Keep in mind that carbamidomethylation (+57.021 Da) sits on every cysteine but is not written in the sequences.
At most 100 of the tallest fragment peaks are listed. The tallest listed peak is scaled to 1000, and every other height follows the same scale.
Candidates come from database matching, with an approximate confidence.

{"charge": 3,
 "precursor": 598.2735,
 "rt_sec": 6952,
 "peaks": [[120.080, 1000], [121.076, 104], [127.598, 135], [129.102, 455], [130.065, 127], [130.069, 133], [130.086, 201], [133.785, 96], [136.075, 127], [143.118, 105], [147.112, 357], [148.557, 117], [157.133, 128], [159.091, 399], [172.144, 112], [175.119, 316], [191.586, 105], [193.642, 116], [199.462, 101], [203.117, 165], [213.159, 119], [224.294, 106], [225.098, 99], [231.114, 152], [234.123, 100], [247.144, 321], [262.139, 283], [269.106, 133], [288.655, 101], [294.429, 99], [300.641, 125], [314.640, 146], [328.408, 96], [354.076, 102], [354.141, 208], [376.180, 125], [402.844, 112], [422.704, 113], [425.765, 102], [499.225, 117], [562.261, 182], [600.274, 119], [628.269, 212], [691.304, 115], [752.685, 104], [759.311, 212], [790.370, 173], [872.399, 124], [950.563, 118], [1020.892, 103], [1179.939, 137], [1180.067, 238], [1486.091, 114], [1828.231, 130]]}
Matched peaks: 147.112 (y1), 262.139 (y2), 562.261 (y4), 691.304 (y5), 790.370 (y6), 628.269 (b5), 314.640 (b5^2), 759.311 (b6), 872.399 (b7), 129.102 (y1-H2O), 130.086 (y1-NH3), 247.144 (a2), 600.274 (a5), 231.114 (int. MV), 269.106 (int. HM), 354.141 (int. TDH), 120.080 (F immonium), 159.091 (W immonium)
Hits:
1) [+26.0157]-TFTDHMLMVEWNDK (0.90)
Monoisotopic mass: 1791.7960 Da
Error: +1.5 ppm
Cleavages seen: 8 of 13
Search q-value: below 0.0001
Source protein: Branched-chain-amino-acid aminotransferase, mitochondrial (BCAT2, O15382)
Position in protein: 60-73
Species: Homo sapiens
Order not shown by the fragments: T1-H5, W11-N12

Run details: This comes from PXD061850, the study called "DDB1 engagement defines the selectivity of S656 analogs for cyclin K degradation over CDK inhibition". Derived from Homo sapiens. The sample: strain: OCI-AML5; material: cells. Proteolytic enzyme: trypsin. Spectra were recorded on Q Exactive HF using HCD fragmentation.